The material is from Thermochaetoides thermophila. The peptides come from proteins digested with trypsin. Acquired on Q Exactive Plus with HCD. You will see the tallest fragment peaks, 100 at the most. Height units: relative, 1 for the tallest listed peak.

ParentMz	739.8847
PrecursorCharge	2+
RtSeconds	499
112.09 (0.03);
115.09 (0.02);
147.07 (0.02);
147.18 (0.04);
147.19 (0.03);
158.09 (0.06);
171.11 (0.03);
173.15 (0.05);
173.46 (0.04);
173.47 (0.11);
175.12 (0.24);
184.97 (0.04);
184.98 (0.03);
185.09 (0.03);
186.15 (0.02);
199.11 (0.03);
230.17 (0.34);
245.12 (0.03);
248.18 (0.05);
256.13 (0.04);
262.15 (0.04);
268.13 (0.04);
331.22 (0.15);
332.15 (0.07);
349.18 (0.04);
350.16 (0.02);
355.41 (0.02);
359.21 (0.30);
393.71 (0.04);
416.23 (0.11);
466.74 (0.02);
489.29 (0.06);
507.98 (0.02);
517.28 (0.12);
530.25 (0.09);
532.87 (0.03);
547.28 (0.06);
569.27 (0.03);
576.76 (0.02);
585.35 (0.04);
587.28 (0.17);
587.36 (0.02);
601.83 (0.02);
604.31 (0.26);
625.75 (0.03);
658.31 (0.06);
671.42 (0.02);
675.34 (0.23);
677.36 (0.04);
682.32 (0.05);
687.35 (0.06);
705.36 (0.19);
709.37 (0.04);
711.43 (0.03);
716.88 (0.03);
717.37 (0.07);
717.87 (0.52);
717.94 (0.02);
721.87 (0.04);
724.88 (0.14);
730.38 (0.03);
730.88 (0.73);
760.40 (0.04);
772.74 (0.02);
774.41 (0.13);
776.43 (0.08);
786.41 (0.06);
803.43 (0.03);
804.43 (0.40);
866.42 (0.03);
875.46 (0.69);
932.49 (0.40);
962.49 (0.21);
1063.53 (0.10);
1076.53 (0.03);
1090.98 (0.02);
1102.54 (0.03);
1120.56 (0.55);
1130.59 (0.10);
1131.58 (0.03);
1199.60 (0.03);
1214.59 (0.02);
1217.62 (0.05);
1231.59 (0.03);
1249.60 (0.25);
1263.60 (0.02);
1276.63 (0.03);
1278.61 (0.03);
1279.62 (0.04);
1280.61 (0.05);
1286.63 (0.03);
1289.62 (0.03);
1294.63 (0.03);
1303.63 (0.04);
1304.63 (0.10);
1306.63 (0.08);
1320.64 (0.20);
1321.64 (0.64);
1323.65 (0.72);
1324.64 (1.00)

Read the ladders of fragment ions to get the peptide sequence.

Taking the precursor at m/z 739.8847 with its charge of 2+, we get a neutral mass of 1477.755 Da.

y series (read from the C-terminus; start 19.018, water plus a proton):
y1 175.12: +156.10 = R
y2 262.15: +87.03 = S
y3 349.18: +87.03 = S
y5 547.28: +198.10 = maybe P + T; order not shown
y(n) 675.34: +128.06 = maybe Q, or A + G; order not shown
y(n) 774.41: +99.07 = V
y(n) 962.49: +188.08 = maybe G + M, or S + T; order not shown
y(n) 1063.53: +101.04 = T
y(n) 1120.56: +57.03 = G
Spacing between the final y ion and MH+: 358.20 = E with the terminal +229.16

b ladder (N-terminus first), start = proton (1.007):
b1 359.21: +358.20 = E with the terminal +229.16
b2 416.23: +57.02 = G
b3 517.28: +101.05 = T
b4 604.31: +87.03 = S
b5 705.36: +101.05 = T
b6 804.43: +99.07 = V
b7 875.46: +71.03 = A
b8 932.49: +57.03 = G
b10 1130.59: +198.10 = maybe P + T; order not shown
b11 1217.62: +87.03 = S
b12 1304.63: +87.01 = S
End of the b ladder to MH+ - H2O: 156.12 = R

Reading, N- to C-terminus: [+229.1629]-EGTSTVAG[198.10 Da]SSR (unresolved stretches are given as masses).

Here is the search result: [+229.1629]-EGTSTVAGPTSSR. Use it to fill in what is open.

198.10: PT, 198.100 by calculation
The peptide's calculated mass is 1477.758 Da.

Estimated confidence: 0.99
Identified fragments: 112.09 = imm. R-NH3, 158.09 = y1-NH3+, 171.11 = internal VA, 175.12 = y1+, 199.11 = internal PT, 230.17 = whole tag, 245.12 = y2-NH3+, 256.13 = internal GPT, 262.15 = y2+, 331.22 = a1+, 332.15 = y3-NH3+, 349.18 = y3+, 359.21 = b1+, 416.23 = b2+, 489.29 = a3+, 517.28 = b3+, 530.25 = y5-NH3+, 547.28 = y5+, 587.28 = y6-NH3+, 604.31 = b4+, 658.31 = y7-NH3+, 675.34 = y7+, 677.36 = a5+, 687.35 = b5-H2O+, 705.36 = b5+, 730.88 = precursor-H2O++, 774.41 = y8+, 776.43 = a6+, 786.41 = b6-H2O+, 804.43 = b6+, 875.46 = b7+, 932.49 = b8+, 962.49 = y10+, 1063.53 = y11+, 1102.54 = y12-H2O+, 1120.56 = y12+, 1130.59 = b10+, 1199.60 = b11-H2O+, 1217.62 = b11+, 1286.63 = b12-H2O+, 1304.63 = b12+